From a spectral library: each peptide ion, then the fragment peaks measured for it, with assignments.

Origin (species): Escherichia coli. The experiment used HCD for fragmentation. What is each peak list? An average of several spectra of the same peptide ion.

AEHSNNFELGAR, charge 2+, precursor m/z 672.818
* 101.071 / 7
* 102.055 / 4 "E immonium"
* 110.072 / 63 "H immonium"
* 112.087 / 4 "R-NH3 immonium"
* 129.102 / 14
* 130.086 / 5
* 136.076 / 16
* 147.113 / 7
* 155.081 / 6
* 156.077 / 5
* 158.092 / 3 "y(1)-NH3"
* 169.097 / 4
* 173.092 / 11 "a(2)"
* 175.119 / 22 "y(1)"
* 178.053 / 9
* 201.087 / 6 "b(2)"
* 210.025 / 14
* 225.098 / 12 "internal-HS"
* 238.120 / 3
* 249.097 / 4 "internal-EH-H2O"
* 262.151 / 5
* 267.109 / 6 "internal-EH"
* 270.145 / 6
* 303.178 / 11 "y(3)"
* 320.135 / 15 "b(3)-H2O"
* 338.146 / 37 "b(3)"
* 379.711 / 6
* 414.223 / 5
* 416.263 / 16 "y(4)"
* 425.178 / 11 "b(4)"
* 523.272 / 5
* 545.303 / 10 "y(5)"
* 558.287 / 3
* 563.773 / 36 "y(10)-H2O²⁺"
* 572.778 / 100 "y(10)²⁺"
* 577.274 / 6
* 580.259 / 9
* 619.782 / 5
* 628.302 / 7
* 628.790 / 5 "y(11)-NH3²⁺"
* 637.302 / 9 "y(11)²⁺"
* 642.293 / 3
* 642.785 / 7
* 654.354 / 16
* 654.803 / 7
* 655.300 / 23
* 663.812 / 26 "precursor-H2O²⁺"
* 664.310 / 33 "precursor-NH3²⁺"
* 692.372 / 12 "y(6)"
* 758.414 / 5
* 806.414 / 15 "y(7)"
* 920.458 / 35 "y(8)"
* 929.374 / 5 "b(8)"
* 990.466 / 7 "y(9)-NH3"
* 1007.490 / 84 "y(9)"
* 1144.543 / 9 "y(10)"
Probability: 0.99

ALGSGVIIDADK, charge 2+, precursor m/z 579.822
* 101.071 / 7
* 102.055 / 7
* 110.071 / 54
* 112.087 / 5
* 120.081 / 39
* 129.066 / 5
* 129.102 / 38 "y(1)-H2O"
* 130.087 / 17 "y(1)-NH3"
* 136.076 / 32
* 141.103 / 5
* 143.118 / 11
* 147.113 / 26 "y(1)"
* 155.118 / 6
* 157.098 / 5
* 157.134 / 100 "a(2)"
* 158.093 / 7
* 159.077 / 5
* 166.062 / 5
* 169.134 / 5
* 171.113 / 20
* 173.129 / 8
* 175.119 / 36
* 183.113 / 6
* 184.072 / 7 "internal-GSG-H2O"
* 185.129 / 34 "b(2)"
* 185.165 / 7
* 187.109 / 7
* 197.129 / 7
* 199.108 / 6
* 199.181 / 7
* 200.140 / 18
* 201.124 / 10
* 202.083 / 5 "internal-GSG"
* 215.139 / 14
* 219.116 / 7
* 223.156 / 5
* 226.119 / 6
* 228.135 / 9
* 229.118 / 6
* 242.150 / 9 "b(3)"
* 244.130 / 10 "y(2)-H2O"
* 249.099 / 9
* 251.151 / 6
* 255.146 / 7
* 260.198 / 5
* 262.140 / 14 "y(2)"
* 267.110 / 10
* 270.182 / 8 "internal-GVI"
* 273.156 / 16
* 283.142 / 5
* 301.153 / 21 "internal-GSGV"
* 315.168 / 6 "y(3)-H2O"
* 333.177 / 18 "y(3)"
* 342.204 / 8 "internal-IID"
* 386.241 / 11
* 396.226 / 5
* 415.183 / 6 "internal-IDAD"
* 448.204 / 29 "y(4)"
* 515.751 / 12
* 561.289 / 27 "y(5)"
* 674.374 / 20 "y(6)"
* 830.458 / 10 "y(8)"
* 917.495 / 7 "y(9)"
* 974.519 / 15 "y(10)"
Probability: 0.99

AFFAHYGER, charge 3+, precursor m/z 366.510
* 84.045 / 5 "E-H2O immonium"
* 84.081 / 16
* 86.097 / 83
* 87.056 / 2
* 101.071 / 2
* 102.055 / 4 "E immonium"
* 104.053 / 4
* 110.072 / 45 "H immonium"
* 112.087 / 3 "R-NH3 immonium"
* 115.087 / 5
* 116.071 / 2
* 120.081 / 100 "F immonium"
* 129.102 / 20
* 130.086 / 6
* 136.076 / 11 "Y immonium"
* 141.102 / 2
* 143.118 / 4
* 147.113 / 9
* 157.134 / 5
* 166.062 / 2
* 169.098 / 3
* 169.134 / 4
* 171.113 / 2
* 175.119 / 19 "y(1)"
* 183.113 / 2
* 185.128 / 2
* 185.165 / 4
* 186.124 / 2
* 187.144 / 5
* 191.118 / 28 "a(2)"
* 192.077 / 2
* 195.087 / 2
* 197.129 / 3
* 201.124 / 6
* 204.134 / 6
* 209.104 / 8 "internal-AH"
* 219.113 / 4 "b(2)"
* 226.118 / 2
* 229.118 / 7
* 233.132 / 3
* 267.149 / 6
* 273.135 / 3 "internal-HY-CO"
* 301.129 / 4 "internal-HY"
* 318.148 / 2
* 331.156 / 30 "y(5)²⁺"
* 335.210 / 7
* 345.224 / 2
* 356.171 / 4 "internal-FAH"
* 361.183 / 11 "y(3)"
* 416.260 / 8
* 440.209 / 4 "y(7)²⁺"
* 513.745 / 2 "y(8)²⁺"
* 524.247 / 26 "y(4)"
* 586.371 / 3
* 596.356 / 5
* 617.372 / 4
* 661.305 / 10 "y(5)"
* 732.341 / 7 "y(6)"
Probability: 0.99

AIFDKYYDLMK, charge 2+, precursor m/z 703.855
* 101.072 / 9
* 102.056 / 6
* 104.053 / 19 "M immonium"
* 110.072 / 21
* 115.087 / 7
* 120.081 / 64 "F immonium"
* 127.087 / 7
* 129.103 / 82 "y(1)-H2O"
* 130.087 / 27 "y(1)-NH3"
* 136.076 / 33 "Y immonium"
* 147.113 / 48 "y(1)"
* 155.082 / 5
* 157.134 / 100 "a(2)"
* 169.134 / 6
* 171.113 / 7
* 173.129 / 13
* 175.120 / 15
* 183.150 / 8
* 185.129 / 43 "b(2)"
* 185.165 / 12
* 187.108 / 5
* 197.129 / 6
* 199.181 / 4
* 200.140 / 5
* 201.124 / 10 "internal-DL-CO"
* 211.145 / 7
* 213.160 / 6
* 215.140 / 10
* 216.099 / 4
* 217.137 / 6
* 226.119 / 21
* 228.135 / 5
* 229.119 / 7 "internal-DL"
* 233.165 / 4
* 235.108 / 5 "internal-FD-CO"
* 244.130 / 14 "internal-DK"
* 244.166 / 10
* 263.103 / 5 "internal-FD"
* 278.154 / 23 "y(2)"
* 373.188 / 4
* 391.196 / 6 "internal-FDK"
* 391.241 / 15 "y(3)"
* 392.184 / 5 "internal-YDL"
* 442.162 / 10 "internal-YYD"
* 480.748 / 7 "y(7)²⁺"
* 506.266 / 10 "y(4)"
* 538.260 / 5 "y(8)²⁺"
* 554.262 / 6 "internal-FDKY"
* 555.249 / 5 "internal-YYDL"
* 611.796 / 22 "y(9)²⁺"
* 668.337 / 6 "y(10)²⁺"
* 669.329 / 17 "y(5)"
* 683.343 / 6
* 720.370 / 4 "b(6)-H2O"
* 738.382 / 8 "b(6)"
* 798.369 / 4
* 832.390 / 31 "y(6)"
* 960.490 / 17 "y(7)"
* 1016.474 / 12 "b(8)"
* 1075.515 / 20 "y(8)"
* 1077.496 / 5
* 1129.555 / 6 "b(9)"
* 1222.585 / 29 "y(9)"
Probability: 0.99

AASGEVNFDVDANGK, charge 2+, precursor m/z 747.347
* 115.087 / 28 "a(2)"
* 129.102 / 22 "y(1)-H2O"
* 130.050 / 6
* 130.087 / 5 "y(1)-NH3"
* 143.082 / 38 "b(2)"
* 145.061 / 19 "internal-SG"
* 147.113 / 12 "y(1)"
* 159.077 / 8 "internal-AS"
* 175.119 / 5
* 185.092 / 8
* 198.087 / 5
* 201.123 / 23 "internal-EV-CO"
* 204.135 / 20 "y(2)"
* 214.119 / 13 "internal-VN"
* 217.136 / 15
* 226.155 / 10
* 227.103 / 7
* 229.118 / 7 "internal-EV"
* 230.114 / 14 "b(3)"
* 244.166 / 40
* 256.093 / 10 "internal-SGE-H2O"
* 258.108 / 7
* 262.119 / 9 "internal-NF"
* 269.125 / 13 "b(4)-H2O"
* 274.104 / 55 "internal-SGE"
* 287.136 / 6 "b(4)"
* 300.120 / 6
* 301.151 / 10 "y(3)-NH3"
* 314.171 / 15
* 318.178 / 29 "y(3)"
* 327.129 / 10
* 345.139 / 15 "internal-ASGE"
* 355.163 / 7
* 370.172 / 6
* 371.156 / 7
* 372.189 / 7 "y(4)-NH3"
* 373.174 / 11 "internal-SGEV"
* 377.146 / 7 "internal-NFD"
* 388.185 / 9 "a(5)"
* 389.216 / 35 "y(4)"
* 398.166 / 18 "b(5)-H2O"
* 416.176 / 25 "b(5)"
* 426.199 / 8
* 444.210 / 8
* 469.242 / 7
* 470.225 / 8
* 487.212 / 10 "y(5)-NH3"
* 489.291 / 10
* 497.237 / 9 "b(6)-H2O"
* 504.245 / 44 "y(5)"
* 515.247 / 8 "b(6)"
* 603.310 / 31 "y(6)"
* 634.282 / 6
* 682.356 / 13
* 683.361 / 100
* 718.337 / 53 "y(7)"
* 848.381 / 7 "y(8)-NH3"
* 865.406 / 48 "y(8)"
* 962.423 / 19 "y(9)-NH3"
* 979.449 / 88 "y(9)"
* 1078.517 / 46 "y(10)"
* 1207.561 / 9 "y(11)"
* 1264.584 / 14 "y(12)"
* 1351.615 / 11 "y(13)"
Probability: 0.99